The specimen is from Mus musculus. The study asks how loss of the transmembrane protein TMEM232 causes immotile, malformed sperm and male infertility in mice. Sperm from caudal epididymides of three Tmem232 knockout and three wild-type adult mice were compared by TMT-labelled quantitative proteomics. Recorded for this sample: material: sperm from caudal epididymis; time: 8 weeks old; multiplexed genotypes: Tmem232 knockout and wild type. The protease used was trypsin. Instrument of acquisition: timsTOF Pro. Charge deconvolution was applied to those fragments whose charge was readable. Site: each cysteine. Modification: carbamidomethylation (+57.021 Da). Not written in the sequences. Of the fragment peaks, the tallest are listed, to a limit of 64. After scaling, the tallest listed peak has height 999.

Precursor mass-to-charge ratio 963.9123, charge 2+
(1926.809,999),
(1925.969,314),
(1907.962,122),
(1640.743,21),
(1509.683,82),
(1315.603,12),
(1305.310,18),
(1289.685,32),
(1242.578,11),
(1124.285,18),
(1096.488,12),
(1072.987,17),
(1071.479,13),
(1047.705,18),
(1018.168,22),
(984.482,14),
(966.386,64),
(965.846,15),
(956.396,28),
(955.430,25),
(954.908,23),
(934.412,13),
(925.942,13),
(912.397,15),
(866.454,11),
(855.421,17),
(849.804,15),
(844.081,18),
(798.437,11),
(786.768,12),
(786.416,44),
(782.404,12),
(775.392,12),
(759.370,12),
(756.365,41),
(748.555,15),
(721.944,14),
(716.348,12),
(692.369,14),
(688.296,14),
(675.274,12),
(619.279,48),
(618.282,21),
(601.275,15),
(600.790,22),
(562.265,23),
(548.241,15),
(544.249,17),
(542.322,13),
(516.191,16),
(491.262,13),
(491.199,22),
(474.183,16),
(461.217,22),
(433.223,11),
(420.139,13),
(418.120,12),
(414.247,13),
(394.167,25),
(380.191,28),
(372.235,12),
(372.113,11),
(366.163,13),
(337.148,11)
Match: (ac)-MDEPPDESLNHENTTR (probable)
Formula: C77H119N23O33S | Precursor mass error: +2.0 ppm | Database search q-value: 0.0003 | Source protein: Testis-specific expressed protein 55 (Tex55, A6X8Z9) | Residues: 1-16 | Measured neutral mass: 1925.810 Da | Order taken from the database: M1-E3, E7-S8, L9-E12, N13-R16
Assignments:
1926.809: precursor
1509.683: y13
954.908: precursor-18^2+
600.790: y10^2+
984.482: y8
491.262: y4
418.120: b3
1315.603: y11